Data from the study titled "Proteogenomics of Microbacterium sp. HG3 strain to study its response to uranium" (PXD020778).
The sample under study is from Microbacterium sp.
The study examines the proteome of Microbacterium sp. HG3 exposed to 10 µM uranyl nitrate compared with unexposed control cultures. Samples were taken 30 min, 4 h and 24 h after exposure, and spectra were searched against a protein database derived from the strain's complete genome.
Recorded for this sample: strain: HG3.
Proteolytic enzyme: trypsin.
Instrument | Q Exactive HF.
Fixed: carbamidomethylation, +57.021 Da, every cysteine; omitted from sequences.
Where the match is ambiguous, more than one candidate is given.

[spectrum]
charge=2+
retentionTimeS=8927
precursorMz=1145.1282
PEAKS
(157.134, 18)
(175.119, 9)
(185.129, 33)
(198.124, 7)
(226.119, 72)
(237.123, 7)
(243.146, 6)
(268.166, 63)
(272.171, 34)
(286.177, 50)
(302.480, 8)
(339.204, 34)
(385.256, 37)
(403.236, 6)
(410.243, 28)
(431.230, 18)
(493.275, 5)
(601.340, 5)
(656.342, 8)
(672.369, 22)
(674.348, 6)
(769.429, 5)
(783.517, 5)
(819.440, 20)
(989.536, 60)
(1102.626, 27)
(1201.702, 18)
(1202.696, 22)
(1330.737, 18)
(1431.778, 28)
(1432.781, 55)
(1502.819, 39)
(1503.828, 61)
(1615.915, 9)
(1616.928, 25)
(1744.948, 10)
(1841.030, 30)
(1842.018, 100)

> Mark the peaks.
a2 = 157.134; y1 = 175.119; b2 = 185.129; PQ-CO internal = 198.124; PQ internal = 226.119; b3-H2O = 268.166; y2 = 272.171; b3 = 286.177; PQL internal = 339.204; y3 = 385.256; PQLA internal = 410.243; b4-H2O = 431.230; y5 = 601.340; b6-H2O = 656.342; y6 = 672.369; b6 = 674.348; b7-H2O = 769.429; y7 = 819.440; y9 = 989.536; y10 = 1102.626; y11 = 1201.702; y11 isotope = 1202.696; y12 = 1330.737; y13 = 1431.778; y14 = 1502.819; y14 isotope = 1503.828; y15 = 1615.915; y17 = 1841.030

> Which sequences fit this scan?
1) ALTYPQLATEVLGLFATDIPR - almost certain, 99%

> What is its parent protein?
Threonine synthase (thrC, A0A4Y4B651, Microbacterium maritypicum), residues 48 to 68; number of other genes with the same peptide: 1.